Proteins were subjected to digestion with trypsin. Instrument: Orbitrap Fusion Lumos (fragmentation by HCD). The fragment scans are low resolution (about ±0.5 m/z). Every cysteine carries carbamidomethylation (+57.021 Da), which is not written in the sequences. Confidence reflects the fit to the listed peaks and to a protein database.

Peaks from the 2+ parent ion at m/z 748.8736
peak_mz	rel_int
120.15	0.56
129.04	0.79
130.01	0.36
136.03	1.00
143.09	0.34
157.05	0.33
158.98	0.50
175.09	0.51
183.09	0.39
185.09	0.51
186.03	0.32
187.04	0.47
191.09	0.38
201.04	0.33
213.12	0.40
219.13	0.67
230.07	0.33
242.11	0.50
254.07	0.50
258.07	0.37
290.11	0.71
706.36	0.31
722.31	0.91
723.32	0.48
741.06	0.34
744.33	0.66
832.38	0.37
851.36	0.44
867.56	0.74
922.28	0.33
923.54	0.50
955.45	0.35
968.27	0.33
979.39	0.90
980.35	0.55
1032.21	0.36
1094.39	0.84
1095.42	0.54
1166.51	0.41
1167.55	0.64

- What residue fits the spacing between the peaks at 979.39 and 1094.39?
  The spacing of 115.00 matches aspartate (D), whose residue mass is 115.03.

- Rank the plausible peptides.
  AFALDGAEPSSYLR
Conf.: firm, 99%

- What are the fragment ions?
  {"y1": 175.09, "y6": 722.31, "y7": 851.36, "y8": 922.28, "y9": 979.39, "y10": 1094.39, "b2": 219.13, "b3": 290.11, "y1-H2O": 157.05, "b2-H2O": 201.04, "a2": 191.09, "imm. F": 120.15, "imm. Y": 136.03, "y6 13C": 723.32, "y9 13C": 980.35, "y10 13C": 1095.42}

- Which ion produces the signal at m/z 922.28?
  The ion observed at m/z 922.28 is y8. It represents the last 8 residues (AEPSSYLR), charge 1+.

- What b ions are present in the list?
  b2 and b3.

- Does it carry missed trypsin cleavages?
  The peptide contains none.

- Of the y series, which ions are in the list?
  y1, y6, y7, y8, y9 and y10.